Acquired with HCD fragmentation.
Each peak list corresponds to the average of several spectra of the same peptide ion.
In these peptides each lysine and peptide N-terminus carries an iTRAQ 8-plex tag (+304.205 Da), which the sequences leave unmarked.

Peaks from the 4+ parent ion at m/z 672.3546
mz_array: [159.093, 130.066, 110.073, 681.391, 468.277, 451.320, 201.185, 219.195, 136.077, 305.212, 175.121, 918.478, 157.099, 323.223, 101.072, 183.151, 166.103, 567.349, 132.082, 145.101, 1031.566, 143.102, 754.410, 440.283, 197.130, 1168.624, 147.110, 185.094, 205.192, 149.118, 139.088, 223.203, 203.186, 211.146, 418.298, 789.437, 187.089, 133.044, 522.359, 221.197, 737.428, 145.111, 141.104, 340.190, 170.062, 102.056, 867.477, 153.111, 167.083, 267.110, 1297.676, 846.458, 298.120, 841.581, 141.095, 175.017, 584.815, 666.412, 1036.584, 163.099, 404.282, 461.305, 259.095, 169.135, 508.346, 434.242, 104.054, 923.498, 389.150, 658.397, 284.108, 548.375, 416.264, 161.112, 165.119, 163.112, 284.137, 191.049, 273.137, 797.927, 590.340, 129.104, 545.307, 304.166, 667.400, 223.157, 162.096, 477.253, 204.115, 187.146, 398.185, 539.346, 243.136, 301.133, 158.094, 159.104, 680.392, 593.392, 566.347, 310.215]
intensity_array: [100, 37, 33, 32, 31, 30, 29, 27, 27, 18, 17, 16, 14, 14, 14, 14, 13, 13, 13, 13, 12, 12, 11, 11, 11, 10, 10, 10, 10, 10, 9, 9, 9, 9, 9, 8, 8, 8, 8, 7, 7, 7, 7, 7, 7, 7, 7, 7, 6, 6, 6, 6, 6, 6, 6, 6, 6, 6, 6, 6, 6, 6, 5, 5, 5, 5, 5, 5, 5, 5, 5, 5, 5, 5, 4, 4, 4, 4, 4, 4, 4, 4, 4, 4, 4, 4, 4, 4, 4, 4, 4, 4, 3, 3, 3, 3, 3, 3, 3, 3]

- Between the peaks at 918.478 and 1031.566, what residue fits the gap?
  Observed difference: 113.088. Matching residue: leucine or isoleucine (L/I). Residue mass: 113.084.

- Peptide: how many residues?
  Its length is 19 residues.

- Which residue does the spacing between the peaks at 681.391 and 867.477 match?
  Measured gap 186.086 versus residue mass 186.079: a match to tryptophan (W).

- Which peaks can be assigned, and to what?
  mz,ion
175.121,y1 +R
416.264,y3 +QL
545.307,y4 +E
658.397,y5 +L
789.437,y6 +M
918.478,y7 +E
1031.566,y8 +I
1168.624,y9 +H
584.815,y9²⁺
1297.676,y10 +E
754.410,y12²⁺ +PL
797.927,y13²⁺ +S
846.458,y14²⁺ +P
468.277,b1 +Y
567.349,b2 +V
681.391,b3 +N
867.477,b4 +W
158.094,y1-NH3
440.283,a1
539.346,a2
340.190,internal-PLE
477.253,internal-PLEH
590.340,internal-PLEHI
101.072,Q immonium
102.056,E immonium
104.054,M immonium
110.073,H immonium
136.077,Y immonium
159.093,W immonium
305.212,tag ion

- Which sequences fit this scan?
  YVNWQPSPLEHIEMLEQLR
Confidence: confident

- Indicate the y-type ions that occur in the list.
  y1, y3, y4, y5, y6, y7, y8, y9, y10, y12, y13 and y14.